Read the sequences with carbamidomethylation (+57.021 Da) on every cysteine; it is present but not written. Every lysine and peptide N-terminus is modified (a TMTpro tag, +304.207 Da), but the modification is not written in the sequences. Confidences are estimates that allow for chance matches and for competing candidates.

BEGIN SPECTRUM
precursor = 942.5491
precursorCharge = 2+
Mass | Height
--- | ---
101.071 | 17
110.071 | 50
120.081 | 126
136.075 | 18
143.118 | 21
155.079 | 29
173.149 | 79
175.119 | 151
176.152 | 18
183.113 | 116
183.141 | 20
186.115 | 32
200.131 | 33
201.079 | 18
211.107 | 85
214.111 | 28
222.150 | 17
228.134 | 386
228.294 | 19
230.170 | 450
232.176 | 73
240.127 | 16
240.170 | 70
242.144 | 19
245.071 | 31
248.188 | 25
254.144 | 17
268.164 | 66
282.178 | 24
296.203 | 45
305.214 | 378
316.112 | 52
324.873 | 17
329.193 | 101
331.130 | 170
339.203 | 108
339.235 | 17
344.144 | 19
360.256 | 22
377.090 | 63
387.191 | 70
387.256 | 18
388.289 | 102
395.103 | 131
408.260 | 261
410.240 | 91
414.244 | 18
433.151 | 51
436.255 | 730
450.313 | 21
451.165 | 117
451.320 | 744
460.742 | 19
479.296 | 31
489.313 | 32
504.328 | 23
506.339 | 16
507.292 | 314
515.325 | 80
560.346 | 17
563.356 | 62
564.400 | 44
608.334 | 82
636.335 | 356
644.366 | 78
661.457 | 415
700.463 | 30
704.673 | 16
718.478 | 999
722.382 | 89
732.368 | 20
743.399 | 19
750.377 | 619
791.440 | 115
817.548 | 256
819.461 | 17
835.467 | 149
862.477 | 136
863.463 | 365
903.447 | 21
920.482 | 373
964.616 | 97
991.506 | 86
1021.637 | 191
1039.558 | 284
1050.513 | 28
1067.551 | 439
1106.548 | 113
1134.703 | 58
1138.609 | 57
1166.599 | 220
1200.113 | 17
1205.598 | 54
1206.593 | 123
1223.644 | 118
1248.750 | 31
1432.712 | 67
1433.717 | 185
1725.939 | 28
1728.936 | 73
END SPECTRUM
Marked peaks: [(451.320, "y1"), (564.400, "y2"), (661.457, "y3"), (718.478, "y4"), (817.548, "y5"), (964.616, "y6"), (1021.637, "y7"), (436.255, "b1"), (507.292, "b2"), (636.335, "b3"), (750.377, "b4"), (863.463, "b5"), (920.482, "b6"), (1067.551, "b7"), (1223.644, "b9"), (700.463, "y4-H2O"), (732.368, "b4-H2O"), (408.260, "a1"), (479.296, "a2"), (608.334, "a3"), (722.382, "a4"), (835.467, "a5"), (1039.558, "a7"), (228.134, "int(NL)"), (268.164, "int(GPL)"), (120.081, "immonium F"), (305.214, "tag ion")]
Call: MAENLGFVGPLK
Match probability: 99%
Modifications: only the fixed ones; Chemical formula: C74[13C]14H144N16[15N]4O22S; Theoretical neutral mass: 1883.0836 Da; Mass error: +0.0 ppm; Cleavages seen: 11 of 11; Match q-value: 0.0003; From protein: Succinate--CoA ligase [GDP-forming] subunit beta, mitochondrial (SUCLG2, Q96I99); Organism: Homo sapiens; Neutral mass: 1883.084 Da; Order taken from the database: none

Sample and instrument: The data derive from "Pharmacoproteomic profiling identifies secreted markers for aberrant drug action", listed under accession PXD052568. Sample: Homo sapiens. Experimental condition: strain: HepaRG. Protease: trypsin.